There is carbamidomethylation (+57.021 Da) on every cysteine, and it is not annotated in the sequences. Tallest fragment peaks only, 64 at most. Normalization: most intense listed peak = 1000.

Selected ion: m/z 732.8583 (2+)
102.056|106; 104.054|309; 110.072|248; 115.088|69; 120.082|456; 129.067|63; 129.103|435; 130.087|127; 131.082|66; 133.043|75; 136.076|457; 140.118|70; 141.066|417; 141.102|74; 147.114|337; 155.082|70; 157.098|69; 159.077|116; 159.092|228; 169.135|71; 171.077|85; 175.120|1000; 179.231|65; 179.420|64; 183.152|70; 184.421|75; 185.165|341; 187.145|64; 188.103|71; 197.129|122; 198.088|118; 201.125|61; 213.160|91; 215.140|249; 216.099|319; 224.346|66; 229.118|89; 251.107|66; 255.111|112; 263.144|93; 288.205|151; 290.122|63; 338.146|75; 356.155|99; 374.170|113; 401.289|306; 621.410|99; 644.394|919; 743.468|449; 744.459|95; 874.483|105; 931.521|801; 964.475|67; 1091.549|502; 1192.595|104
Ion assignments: 175.12 y1+; 288.21 y2+; 401.29 y3+; 644.39 y5+; 743.47 y6+; 874.48 y7+; 931.52 y8+; 1091.55 y9+; 1192.60 y10+; 159.08 b2+; 374.17 b4+; 141.07 b2-H2O+; 255.11 b3-H2O+; 356.16 b4-H2O+; 131.08 a2+; 129.10 internal VG-CO; 157.10 internal VG; 188.10 internal TN-CO; 198.09 internal TN-H2O; 216.10 internal TN; 104.05 imm(M); 133.04 imm(C(cam)); 159.09 imm(W)
Assignment: GTNTCGMVGWLIR (prob. 0.99)
Modifications: only the fixed ones; Formula: C62H101N19O18S2; Calculated monoisotopic mass: 1463.7013 Da; Share of listed intensity explained: 62%; From protein: Biotin carboxylase (SMACR_09567, A0A8S8ZG96); Residues: 1586-1598; Specificity: one end was not made by the enzyme

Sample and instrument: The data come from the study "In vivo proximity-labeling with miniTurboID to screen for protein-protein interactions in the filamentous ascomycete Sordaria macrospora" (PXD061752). The sample under study is from Sordaria macrospora. Cleaved with trypsin. Mass spectrometer used: Q Exactive HF. Fragments with a clear isotope pattern were recalculated as singly charged ions.